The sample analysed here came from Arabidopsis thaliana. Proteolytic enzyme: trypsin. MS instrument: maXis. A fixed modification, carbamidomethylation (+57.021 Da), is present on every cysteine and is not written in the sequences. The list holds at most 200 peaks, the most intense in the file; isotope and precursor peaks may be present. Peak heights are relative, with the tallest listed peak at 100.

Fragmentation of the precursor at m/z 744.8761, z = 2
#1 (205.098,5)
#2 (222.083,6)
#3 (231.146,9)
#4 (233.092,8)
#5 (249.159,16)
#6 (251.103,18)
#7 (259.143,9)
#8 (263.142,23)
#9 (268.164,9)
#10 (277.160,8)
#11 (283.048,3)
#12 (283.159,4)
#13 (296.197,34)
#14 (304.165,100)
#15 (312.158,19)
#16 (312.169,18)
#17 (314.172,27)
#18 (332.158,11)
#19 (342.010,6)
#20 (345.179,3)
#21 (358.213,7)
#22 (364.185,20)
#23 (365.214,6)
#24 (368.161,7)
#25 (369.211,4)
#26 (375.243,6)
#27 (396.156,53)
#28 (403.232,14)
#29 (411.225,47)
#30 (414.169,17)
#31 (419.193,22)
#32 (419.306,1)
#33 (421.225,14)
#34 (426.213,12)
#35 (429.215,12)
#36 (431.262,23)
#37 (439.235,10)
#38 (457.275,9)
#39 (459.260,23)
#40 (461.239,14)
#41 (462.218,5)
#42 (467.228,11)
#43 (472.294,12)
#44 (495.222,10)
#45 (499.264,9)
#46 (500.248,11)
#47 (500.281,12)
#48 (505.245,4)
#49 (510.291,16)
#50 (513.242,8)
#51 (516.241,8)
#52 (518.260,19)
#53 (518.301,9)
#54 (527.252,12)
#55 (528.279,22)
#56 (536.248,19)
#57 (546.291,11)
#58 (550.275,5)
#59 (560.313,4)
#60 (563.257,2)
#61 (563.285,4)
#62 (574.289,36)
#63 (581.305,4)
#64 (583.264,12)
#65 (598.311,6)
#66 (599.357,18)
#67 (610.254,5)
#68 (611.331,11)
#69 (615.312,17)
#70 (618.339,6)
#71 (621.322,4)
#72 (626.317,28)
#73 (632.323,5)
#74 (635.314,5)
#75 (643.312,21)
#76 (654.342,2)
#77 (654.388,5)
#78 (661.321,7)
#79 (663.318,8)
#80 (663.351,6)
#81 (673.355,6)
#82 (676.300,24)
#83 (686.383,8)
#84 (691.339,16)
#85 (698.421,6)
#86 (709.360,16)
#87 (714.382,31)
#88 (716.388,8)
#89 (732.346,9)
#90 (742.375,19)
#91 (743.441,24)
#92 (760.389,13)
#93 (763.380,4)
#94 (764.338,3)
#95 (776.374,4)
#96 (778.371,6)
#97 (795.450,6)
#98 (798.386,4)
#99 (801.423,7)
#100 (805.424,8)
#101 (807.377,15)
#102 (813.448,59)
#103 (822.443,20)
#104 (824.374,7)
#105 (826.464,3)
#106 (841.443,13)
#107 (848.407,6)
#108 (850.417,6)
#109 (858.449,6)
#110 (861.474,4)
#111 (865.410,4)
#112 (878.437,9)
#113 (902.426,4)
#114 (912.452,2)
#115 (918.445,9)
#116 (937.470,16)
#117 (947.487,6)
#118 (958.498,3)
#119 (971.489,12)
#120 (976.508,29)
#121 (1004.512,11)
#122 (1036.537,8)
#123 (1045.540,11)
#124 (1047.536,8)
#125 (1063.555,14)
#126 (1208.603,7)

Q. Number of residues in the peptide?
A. It contains 13 residues.

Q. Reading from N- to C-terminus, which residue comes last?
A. Methionine, M.

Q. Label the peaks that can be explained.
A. y2 at 263.14; y4 at 513.24; y5 at 676.30; y8 at 971.49; b2 at 205.10; b3 at 304.17; b4 at 403.23; b5 at 518.26; b6 at 615.31; b7 at 714.38; b8 at 813.45; b9 at 976.51; b10 at 1063.56; y4-H2O at 495.22; b5-H2O at 500.25; b9-H2O at 958.50; b10-H2O at 1045.54; b11-H2O at 1208.60; a7 at 686.38; PVV internal at 296.20; VVD internal at 314.17; SYL internal at 364.19; VVDP internal at 411.23; PVVY internal at 459.26; FVVD internal at 461.24; YSYL internal at 527.25; PVVYS internal at 546.29

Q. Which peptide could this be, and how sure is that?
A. GFVVDPVVYSYLM, probability 0.99